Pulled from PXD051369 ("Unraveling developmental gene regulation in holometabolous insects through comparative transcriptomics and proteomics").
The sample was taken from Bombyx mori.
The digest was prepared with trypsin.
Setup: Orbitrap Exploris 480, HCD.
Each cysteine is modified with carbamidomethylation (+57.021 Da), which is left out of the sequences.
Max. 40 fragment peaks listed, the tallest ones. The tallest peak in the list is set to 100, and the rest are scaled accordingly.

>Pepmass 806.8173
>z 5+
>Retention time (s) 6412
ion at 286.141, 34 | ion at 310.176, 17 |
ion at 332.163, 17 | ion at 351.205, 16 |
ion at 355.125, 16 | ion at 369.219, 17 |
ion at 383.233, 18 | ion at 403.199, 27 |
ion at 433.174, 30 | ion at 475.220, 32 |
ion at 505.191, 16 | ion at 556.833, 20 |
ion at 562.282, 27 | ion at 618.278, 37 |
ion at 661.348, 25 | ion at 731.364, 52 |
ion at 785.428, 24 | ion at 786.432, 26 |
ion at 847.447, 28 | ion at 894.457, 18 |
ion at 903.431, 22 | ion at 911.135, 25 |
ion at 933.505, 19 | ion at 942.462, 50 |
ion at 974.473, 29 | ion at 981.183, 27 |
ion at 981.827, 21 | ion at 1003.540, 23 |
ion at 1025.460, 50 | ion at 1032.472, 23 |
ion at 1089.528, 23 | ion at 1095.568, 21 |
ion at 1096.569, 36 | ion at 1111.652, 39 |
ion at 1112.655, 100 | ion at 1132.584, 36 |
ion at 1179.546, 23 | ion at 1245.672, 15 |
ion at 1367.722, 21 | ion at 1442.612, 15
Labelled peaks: 286.141 is internal VEG, 562.282 is y5+, 618.278 is b5+, 661.348 is y6+, 731.364 is b6+, 847.447 is y8+, 911.135 is y26+++, 942.462 is b8+, 981.183 is y28+++, 1003.540 is y10+, 1089.528 is b9+, 1132.584 is y11+, 1245.672 is y12+
Peptide: IPYEDIPNFPISTVEGHHGQLVFGHIEGVSVVAMQGR (90%)
PTMs: none | Elemental formula: C182H277N49O53S | Matched intensity: 36% | Bonds covered: 11 of 36 | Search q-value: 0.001 | Measured neutral mass: 4029.050 Da | Residues the ladder does not order: I1-D5, P7-N8, P10-I11, S12-H25, G28-V29, S30-V31, A33-R37